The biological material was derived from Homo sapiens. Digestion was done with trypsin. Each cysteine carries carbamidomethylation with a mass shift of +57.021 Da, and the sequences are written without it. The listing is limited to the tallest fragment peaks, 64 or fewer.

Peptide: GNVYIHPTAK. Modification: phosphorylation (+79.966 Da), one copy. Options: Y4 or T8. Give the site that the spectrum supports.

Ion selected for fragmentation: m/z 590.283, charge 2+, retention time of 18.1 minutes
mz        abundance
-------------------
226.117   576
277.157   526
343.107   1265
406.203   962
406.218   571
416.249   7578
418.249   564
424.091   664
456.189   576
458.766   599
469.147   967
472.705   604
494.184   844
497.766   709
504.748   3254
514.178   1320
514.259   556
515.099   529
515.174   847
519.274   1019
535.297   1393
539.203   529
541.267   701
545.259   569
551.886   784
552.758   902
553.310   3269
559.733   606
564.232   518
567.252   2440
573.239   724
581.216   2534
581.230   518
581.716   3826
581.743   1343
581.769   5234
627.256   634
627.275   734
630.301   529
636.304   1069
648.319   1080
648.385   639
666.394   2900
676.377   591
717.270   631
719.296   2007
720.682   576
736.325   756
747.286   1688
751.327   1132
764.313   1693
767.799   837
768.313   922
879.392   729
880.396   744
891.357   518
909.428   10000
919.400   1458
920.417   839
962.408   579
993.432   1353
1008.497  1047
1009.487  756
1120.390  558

The peptide is GNVY[Phospho]IHPTAK; the site is Y4. Localization to Y4 is in line with y4 at 416.249, y5 at 553.310 and y6 at 666.394; localization to T8 is not.

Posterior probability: 99%
Fragment matches: y5 2+ at 277.16, internal VY[Phospho] at 343.11, y4 at 416.25, internal VY[Phospho]I at 456.19, b8-H2O 2+ at 472.71, internal Y[Phospho]IH at 494.18, y8 2+ at 504.75, b4 at 514.18, y5-H2O at 535.30, y9-H2O 2+ at 552.76, y5 at 553.31, parent-NH3 2+ at 581.77, b5 at 627.26, y6-H2O at 648.39, y6 at 666.39, b6-NH3 at 747.29, b6 at 764.31, y7 at 909.43, b8 at 962.41, y8 at 1008.50